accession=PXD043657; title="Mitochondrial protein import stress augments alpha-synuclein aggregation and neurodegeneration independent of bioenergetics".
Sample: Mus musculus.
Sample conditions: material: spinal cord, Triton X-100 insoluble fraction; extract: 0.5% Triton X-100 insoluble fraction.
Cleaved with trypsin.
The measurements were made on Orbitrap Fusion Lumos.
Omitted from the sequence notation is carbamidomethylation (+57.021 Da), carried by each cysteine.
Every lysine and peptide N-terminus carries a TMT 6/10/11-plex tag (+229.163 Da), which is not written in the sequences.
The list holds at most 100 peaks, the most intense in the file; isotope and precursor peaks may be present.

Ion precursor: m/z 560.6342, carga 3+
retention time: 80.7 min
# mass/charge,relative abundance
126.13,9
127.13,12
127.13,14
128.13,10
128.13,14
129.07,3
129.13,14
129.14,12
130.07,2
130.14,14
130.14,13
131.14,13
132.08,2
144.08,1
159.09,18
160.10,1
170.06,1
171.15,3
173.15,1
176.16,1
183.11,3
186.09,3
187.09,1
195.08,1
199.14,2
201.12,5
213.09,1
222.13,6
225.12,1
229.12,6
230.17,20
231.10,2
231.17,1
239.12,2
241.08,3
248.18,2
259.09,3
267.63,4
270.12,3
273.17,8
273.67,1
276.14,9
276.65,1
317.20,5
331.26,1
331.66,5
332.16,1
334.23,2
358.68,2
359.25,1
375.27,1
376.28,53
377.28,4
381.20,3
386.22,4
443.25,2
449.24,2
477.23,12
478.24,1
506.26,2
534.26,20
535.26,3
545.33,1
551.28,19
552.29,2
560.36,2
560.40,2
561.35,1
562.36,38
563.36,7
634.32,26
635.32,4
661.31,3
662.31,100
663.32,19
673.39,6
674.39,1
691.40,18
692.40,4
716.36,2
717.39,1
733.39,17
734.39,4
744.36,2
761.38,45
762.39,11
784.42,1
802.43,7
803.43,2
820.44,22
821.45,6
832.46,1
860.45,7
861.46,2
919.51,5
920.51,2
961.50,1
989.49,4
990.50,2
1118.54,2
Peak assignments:
ion	m/z
y(1)	376.28
y(2)	562.36
y(3)	691.40
y(4)	820.44
y(5)	919.51
b(1)	317.20
b(2)	477.23
b(3)	534.26
b(4)	662.31
b(5)	761.38
b(6)	860.45
b(7)	989.49
b(8)	1118.54
y(1)-NH3	359.25
y(2)-NH3	545.33
y(2)-NH3^2	273.17
y(3)-H2O	673.39
y(4)-H2O	802.43
b(5)-NH3	744.36
a(2)	449.24
a(3)	506.26
a(4)	634.32
a(5)	733.39
a(6)	832.46
a(7)	961.50
internal VV-CO	171.15
internal GQ	186.09
internal VV	199.14
internal VE-CO	201.12
internal VE	229.12
internal EE-CO	231.10
internal EE-H2O	241.08
internal EE	259.09
imm W	159.09
intact tag	230.17
tag reporter	126.13
tag reporter	127.13
tag reporter	127.13
tag reporter	128.13
tag reporter	128.13
tag reporter	129.13
tag reporter	129.14
tag reporter	130.14
tag reporter	130.14
tag reporter	131.14
imm W isotope	160.10
intact tag isotope	231.17
y(2)-NH3^2 isotope	273.67
y(1) isotope	377.28
b(2) isotope	478.24
b(3) isotope	535.26
y(2) isotope	563.36
a(4) isotope	635.32
b(4) isotope	663.32
y(3)-H2O isotope	674.39
y(3) isotope	692.40
a(5) isotope	734.39
b(5) isotope	762.39
y(4)-H2O isotope	803.43
y(4) isotope	821.45
b(6) isotope	861.46
y(5) isotope	920.51
b(7) isotope	990.50
Candidate peptides:
1) SCGQVVEEWK - 0.99
PTMs: only the fixed ones; Molecular formula: C68[13C]8H120N16[15N]2O22S; Mass error: +3.2 ppm; Cleavages seen: 9 of 9; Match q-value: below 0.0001; Protein: Sodium/potassium-transporting ATPase subunit beta-2 (Atp1b2, P14231); Position in protein: 9-18; Taxon: Mus musculus; Precursor neutral mass: 1678.881 Da; Stretches of unproven order: none